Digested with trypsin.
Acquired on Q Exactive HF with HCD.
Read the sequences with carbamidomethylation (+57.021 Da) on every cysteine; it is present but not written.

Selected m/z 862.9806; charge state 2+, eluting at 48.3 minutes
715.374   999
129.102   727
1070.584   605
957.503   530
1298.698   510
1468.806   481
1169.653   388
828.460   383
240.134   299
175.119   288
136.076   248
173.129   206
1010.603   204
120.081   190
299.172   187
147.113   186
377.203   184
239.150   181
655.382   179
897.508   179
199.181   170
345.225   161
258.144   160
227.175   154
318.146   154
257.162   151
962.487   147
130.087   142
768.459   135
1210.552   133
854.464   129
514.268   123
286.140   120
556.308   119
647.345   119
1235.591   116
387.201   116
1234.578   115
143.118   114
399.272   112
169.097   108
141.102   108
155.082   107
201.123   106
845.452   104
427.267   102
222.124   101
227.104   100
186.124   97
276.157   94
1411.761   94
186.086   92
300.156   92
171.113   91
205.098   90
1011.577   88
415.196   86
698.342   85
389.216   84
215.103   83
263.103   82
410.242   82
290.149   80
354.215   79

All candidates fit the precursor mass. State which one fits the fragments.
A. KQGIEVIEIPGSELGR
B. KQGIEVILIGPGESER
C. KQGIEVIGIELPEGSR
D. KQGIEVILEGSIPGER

Candidate A, KQGIEVIEIPGSELGR. Ion matches (b and y): 17 for A, 12 for B, 12 for C and 14 for D.

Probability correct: 99%
Annotated peaks: y1 +R 175.119, y3 +LG 345.225, y7 715.374, y8 +I 828.460, y9 +E 957.503, y10 +I 1070.584, y11 +V 1169.653, y12 +E 1298.698, y13 +I 1411.761, y14 +G 1468.806, b2 +KQ 257.162, b4 +GI 427.267, b5 +E 556.308, b6 +V 655.382, b7 +I 768.459, b8 +E 897.508, b9 +I 1010.603, y7-NH3 698.342, b2-H2O 239.150, b2-NH3 240.134, b4-NH3 410.242, a4 399.272, parent-NH3++ 854.464, internal GI-CO 143.118, internal PG 155.082, internal GI 171.113, internal QG 186.086, internal QGI 299.172, internal GIE 300.156